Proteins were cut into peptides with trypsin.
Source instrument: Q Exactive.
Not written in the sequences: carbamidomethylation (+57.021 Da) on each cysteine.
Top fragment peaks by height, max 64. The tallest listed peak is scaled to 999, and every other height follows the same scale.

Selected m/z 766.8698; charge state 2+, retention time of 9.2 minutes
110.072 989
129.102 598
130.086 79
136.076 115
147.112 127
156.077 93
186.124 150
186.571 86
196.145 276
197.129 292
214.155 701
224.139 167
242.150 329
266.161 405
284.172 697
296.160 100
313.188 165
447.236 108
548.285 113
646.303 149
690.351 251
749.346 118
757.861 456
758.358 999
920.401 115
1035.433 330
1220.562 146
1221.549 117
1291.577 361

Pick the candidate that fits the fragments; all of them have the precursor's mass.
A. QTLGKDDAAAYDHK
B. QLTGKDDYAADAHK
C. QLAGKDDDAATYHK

QLAGKDDDAATYHK (C).

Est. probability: 99%
Peak assignments: p-17^2+ 758.358, Imm-H 110.072, a2 214.155, y2 284.172, y1-18 129.102, p-18^2+ 757.861, y2-18 266.161, y12 1291.577, y9 1035.433, b2 242.150, y6 690.351, b2-18 224.139, b3 313.188, internal GK 186.124, y12^2+ 646.303, y11 1220.562, y1 147.112, Imm-Y 136.076, y8 920.401, y4 548.285, y3 447.236, b3-17 296.160, y1-17 130.086